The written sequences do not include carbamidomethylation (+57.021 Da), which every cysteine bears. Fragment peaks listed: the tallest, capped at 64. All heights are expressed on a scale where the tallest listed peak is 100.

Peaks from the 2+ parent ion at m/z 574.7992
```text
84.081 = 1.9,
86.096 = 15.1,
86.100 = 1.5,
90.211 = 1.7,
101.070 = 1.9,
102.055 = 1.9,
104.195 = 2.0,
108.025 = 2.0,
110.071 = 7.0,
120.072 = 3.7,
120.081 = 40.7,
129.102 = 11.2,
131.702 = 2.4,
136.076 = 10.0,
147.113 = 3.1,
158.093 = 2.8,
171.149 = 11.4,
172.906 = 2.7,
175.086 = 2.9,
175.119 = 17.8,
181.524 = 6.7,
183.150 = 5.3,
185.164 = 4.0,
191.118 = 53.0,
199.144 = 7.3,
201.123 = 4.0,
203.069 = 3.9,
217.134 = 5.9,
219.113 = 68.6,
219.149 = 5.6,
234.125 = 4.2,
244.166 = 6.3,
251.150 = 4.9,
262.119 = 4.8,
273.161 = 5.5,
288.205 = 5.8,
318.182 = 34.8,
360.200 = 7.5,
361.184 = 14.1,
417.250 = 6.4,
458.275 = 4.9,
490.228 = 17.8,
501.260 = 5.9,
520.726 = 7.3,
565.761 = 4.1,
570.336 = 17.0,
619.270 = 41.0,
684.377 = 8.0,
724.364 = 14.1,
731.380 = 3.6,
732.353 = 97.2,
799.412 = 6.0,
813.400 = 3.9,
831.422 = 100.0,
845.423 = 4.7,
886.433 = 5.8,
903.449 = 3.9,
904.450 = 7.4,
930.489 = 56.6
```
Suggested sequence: AFVVLEEGER [firm]
Elemental formula: C51H81N13O17; Calculated monoisotopic mass: 1147.5873 Da; Precursor error: -3.0 ppm; Intensity explained: 72%; Bonds covered: 7 of 9; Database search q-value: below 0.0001; Observed mass: 1147.584 Da; Order not shown by the fragments: A1-F2, G8-E9
Marked peaks:
```text
84.081 = 1.9 <n/a>,
86.096 = 15.1 <immonium L/I>,
86.100 = 1.5 <n/a>,
90.211 = 1.7 <n/a>,
101.070 = 1.9 <n/a>,
102.055 = 1.9 <immonium E>,
104.195 = 2.0 <n/a>,
108.025 = 2.0 <n/a>,
110.071 = 7.0 <n/a>,
120.072 = 3.7 <n/a>,
120.081 = 40.7 <immonium F>,
129.102 = 11.2 <n/a>,
131.702 = 2.4 <n/a>,
136.076 = 10.0 <n/a>,
147.113 = 3.1 <n/a>,
158.093 = 2.8 <y1-NH3>,
171.149 = 11.4 <internal-VV-CO>,
172.906 = 2.7 <n/a>,
175.086 = 2.9 <n/a>,
175.119 = 17.8 <y1>,
181.524 = 6.7 <n/a>,
183.150 = 5.3 <n/a>,
185.164 = 4.0 <n/a>,
191.118 = 53.0 <a2>,
199.144 = 7.3 <internal-VV>,
201.123 = 4.0 <n/a>,
203.069 = 3.9 <n/a>,
217.134 = 5.9 <n/a>,
219.113 = 68.6 <b2>,
219.149 = 5.6 <n/a>,
234.125 = 4.2 <n/a>,
244.166 = 6.3 <n/a>,
251.150 = 4.9 <n/a>,
262.119 = 4.8 <n/a>,
273.161 = 5.5 <n/a>,
288.205 = 5.8 <n/a>,
318.182 = 34.8 <b3>,
360.200 = 7.5 <n/a>,
361.184 = 14.1 <y3>,
417.250 = 6.4 <b4>,
458.275 = 4.9 <n/a>,
490.228 = 17.8 <y4>,
501.260 = 5.9 <n/a>,
520.726 = 7.3 <n/a>,
565.761 = 4.1 <n/a>,
570.336 = 17.0 <n/a>,
619.270 = 41.0 <y5>,
684.377 = 8.0 <n/a>,
724.364 = 14.1 <n/a>,
731.380 = 3.6 <n/a>,
732.353 = 97.2 <y6>,
799.412 = 6.0 <n/a>,
813.400 = 3.9 <n/a>,
831.422 = 100.0 <y7>,
845.423 = 4.7 <n/a>,
886.433 = 5.8 <n/a>,
903.449 = 3.9 <n/a>,
904.450 = 7.4 <n/a>,
930.489 = 56.6 <y8>
```
Further peaks fit a co-eluting peptide: LHATSVDLSDNPLGQR (3+), giving b2 251.150, y3 360.200, y5 570.336, y6 684.377, b7 724.364, y7 799.412

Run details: The sample was prepared from Toxoplasma gondii ME49. Recorded for this sample: strain: ME49; extract: in-gel tryptic digest. The digest was prepared with trypsin. Acquisition was done on Orbitrap Eclipse.